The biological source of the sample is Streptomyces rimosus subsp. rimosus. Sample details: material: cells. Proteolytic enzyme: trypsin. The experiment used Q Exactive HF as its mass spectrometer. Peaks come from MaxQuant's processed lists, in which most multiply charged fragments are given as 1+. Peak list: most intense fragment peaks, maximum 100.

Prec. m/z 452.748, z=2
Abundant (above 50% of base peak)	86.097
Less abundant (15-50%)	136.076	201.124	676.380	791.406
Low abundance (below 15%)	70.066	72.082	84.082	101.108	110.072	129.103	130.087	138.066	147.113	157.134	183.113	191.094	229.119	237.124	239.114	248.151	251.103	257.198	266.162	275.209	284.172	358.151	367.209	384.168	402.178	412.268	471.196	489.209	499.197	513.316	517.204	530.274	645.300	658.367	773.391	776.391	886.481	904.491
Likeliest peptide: LDYTHKK (near certain)
Mods: none
Calculated monoisotopic mass: 903.4814 Da
Explained intensity: 89%
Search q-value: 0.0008
From protein: Elongation factor G (fusA1, A0ABY3Z3I9)
Protein positions: 506-512
Residues whose order the peaks leave open: none
Fragment matches: imm. K-NH3 84.08, imm. L/I 86.10, imm. K 101.11, imm. H 110.07, y1-H2O 129.10, y1-NH3 130.09, imm. Y 136.08, y1 147.11, a2 201.12, b2 229.12, int(TH) 239.11, y2-H2O 257.20, int(HK) 266.16, y2 275.21, int(THK) 367.21, int(YTH-H2O) 384.17, int(YTH) 402.18, y3 412.27, y4 513.32, int(DYTH) 517.20, int(YTHK) 530.27, y5-H2O 658.37, y5 676.38, y6-H2O 773.39, y6 791.41, precursor 904.49